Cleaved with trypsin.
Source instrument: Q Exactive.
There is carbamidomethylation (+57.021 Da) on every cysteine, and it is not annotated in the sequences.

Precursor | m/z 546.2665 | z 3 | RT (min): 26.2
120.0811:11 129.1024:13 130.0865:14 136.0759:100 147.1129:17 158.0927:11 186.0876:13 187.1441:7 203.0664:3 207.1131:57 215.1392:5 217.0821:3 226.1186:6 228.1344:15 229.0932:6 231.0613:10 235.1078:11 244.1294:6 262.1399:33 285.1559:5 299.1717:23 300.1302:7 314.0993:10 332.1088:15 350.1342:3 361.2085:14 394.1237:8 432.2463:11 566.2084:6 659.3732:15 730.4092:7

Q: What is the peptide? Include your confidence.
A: AYDDTLNNALNAVDK, probability 0.99

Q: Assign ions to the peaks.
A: y1 = 147.1129, y2 = 262.1399, y3 = 361.2085, y4 = 432.2463, y6 = 659.3732, y7 = 730.4092, b2 = 235.1078, b3 = 350.1342, b5 = 566.2084, y1-H2O = 129.1024, y1-NH3 = 130.0865, y2-H2O = 244.1294, a2 = 207.1131, internal NA-CO = 158.0927, internal NA = 186.0876, internal TL-CO = 187.1441, internal DD-CO = 203.0664, internal TL = 215.1392, internal DT = 217.0821, internal LN = 228.1344, internal NN = 229.0932, internal DD = 231.0613, internal NAV = 285.1559, internal NAL = 299.1717, internal NNA = 300.1302, internal DDT-H2O = 314.0993, internal DDT = 332.1088, internal YDD = 394.1237, Y immonium = 136.0759